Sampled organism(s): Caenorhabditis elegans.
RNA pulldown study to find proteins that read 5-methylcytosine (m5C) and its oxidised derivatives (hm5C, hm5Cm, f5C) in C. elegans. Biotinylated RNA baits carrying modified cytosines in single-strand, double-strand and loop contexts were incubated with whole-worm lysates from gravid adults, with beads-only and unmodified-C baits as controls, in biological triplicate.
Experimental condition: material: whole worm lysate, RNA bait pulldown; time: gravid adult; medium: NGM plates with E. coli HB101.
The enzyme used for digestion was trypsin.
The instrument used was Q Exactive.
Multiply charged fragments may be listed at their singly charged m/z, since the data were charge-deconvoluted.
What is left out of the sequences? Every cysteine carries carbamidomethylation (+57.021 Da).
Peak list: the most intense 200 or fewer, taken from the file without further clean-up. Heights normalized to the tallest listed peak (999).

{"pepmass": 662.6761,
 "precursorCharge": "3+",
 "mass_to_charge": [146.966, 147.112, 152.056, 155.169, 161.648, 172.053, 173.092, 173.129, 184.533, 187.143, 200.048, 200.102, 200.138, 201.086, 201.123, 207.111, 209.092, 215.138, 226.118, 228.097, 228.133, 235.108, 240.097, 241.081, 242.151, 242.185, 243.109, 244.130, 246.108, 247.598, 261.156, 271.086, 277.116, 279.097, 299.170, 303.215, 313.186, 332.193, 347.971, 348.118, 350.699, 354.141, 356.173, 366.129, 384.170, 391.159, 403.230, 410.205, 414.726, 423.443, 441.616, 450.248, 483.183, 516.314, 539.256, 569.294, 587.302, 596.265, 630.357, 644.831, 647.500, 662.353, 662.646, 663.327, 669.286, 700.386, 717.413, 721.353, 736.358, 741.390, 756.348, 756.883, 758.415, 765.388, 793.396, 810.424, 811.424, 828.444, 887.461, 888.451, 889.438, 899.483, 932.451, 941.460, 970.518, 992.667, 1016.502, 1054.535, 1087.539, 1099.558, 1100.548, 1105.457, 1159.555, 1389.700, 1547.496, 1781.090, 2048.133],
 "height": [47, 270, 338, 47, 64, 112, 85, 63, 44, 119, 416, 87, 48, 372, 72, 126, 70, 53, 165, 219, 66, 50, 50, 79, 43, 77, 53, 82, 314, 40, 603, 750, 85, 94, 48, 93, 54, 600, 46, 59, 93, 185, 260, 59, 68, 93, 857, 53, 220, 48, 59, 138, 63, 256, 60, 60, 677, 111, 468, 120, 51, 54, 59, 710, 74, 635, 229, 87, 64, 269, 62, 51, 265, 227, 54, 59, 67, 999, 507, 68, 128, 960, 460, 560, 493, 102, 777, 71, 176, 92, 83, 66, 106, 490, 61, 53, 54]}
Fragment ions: 147.112 is y1+; 261.156 is y2+; 332.193 is y3+; 403.230 is y4+; 516.314 is y5+; 630.357 is y6+; 758.415 is y7+; 887.461 is y8+; 1016.502 is y9+; 1087.539 is y10+; 242.185 is b2+; 587.302 is b5+; 700.386 is b6+; 350.699 is b6++; 828.444 is b7+; 414.726 is b7++; 899.483 is b8+; 450.248 is b8++; 970.518 is b9+; 1099.558 is b10+; 244.130 is y2-NH3+; 741.390 is y7-NH3+; 569.294 is b5-H2O+; 811.424 is b7-NH3+; 173.092 is int AE-CO; 187.143 is int LT-CO; 200.102 is int QA; 200.138 is int NL-CO; 201.086 is int AE; 215.138 is int LT; 228.133 is int NL; 242.151 is int LQ; 243.109 is int QN; 299.170 is int NLA; 313.186 is int LQA
Peptide matches:
1. KLTEDLQAAEEQNLAANK [0.99]
Mods: none | Chemical formula: C83H140N24O32 | Precursor error: -0.0 ppm | Matched intensity: 55% | Species: Caenorhabditis elegans | Neutral mass: 1985.006 Da | Order not fixed by the main ion series: K1-L2, T3-D5